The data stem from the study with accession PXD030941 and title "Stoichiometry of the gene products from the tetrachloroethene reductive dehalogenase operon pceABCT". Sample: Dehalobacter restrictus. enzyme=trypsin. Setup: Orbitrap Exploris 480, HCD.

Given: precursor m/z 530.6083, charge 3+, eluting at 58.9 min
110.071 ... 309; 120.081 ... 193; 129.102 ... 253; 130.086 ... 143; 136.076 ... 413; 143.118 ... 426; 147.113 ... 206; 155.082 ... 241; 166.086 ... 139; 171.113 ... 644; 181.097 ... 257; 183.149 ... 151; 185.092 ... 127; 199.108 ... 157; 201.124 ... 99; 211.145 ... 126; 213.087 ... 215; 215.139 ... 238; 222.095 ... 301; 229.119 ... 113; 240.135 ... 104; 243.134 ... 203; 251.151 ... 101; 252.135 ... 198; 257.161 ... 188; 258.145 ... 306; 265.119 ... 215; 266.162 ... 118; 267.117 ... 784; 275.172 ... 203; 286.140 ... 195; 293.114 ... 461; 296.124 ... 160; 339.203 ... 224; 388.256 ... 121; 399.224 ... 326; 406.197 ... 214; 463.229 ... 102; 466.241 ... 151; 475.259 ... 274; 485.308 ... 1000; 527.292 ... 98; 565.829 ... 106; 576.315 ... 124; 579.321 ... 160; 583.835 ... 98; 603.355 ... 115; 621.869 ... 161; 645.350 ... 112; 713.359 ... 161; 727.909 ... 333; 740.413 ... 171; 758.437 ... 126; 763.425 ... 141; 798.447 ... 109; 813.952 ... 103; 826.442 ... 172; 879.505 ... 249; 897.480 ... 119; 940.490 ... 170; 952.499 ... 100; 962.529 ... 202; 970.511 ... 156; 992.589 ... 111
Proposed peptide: MYELLAEHKPM(+15.99)IV [0.85] / something else [0.15]
Theoretical neutral mass: 1588.7993 Da; Cleavages seen: 6 of 12; Protein's organism: Dehalobacter restrictus; Stretches of unproven order: M1-E3, A6-E7, P10-V13
Labelled peaks:
- 110.071: imm H
- 136.076: imm Y
- 267.117: a2
- 475.259: y4
- 527.292: y9^2
- 583.835: y10^2
- 603.355: y5
- 740.413: y6
- 940.490: y8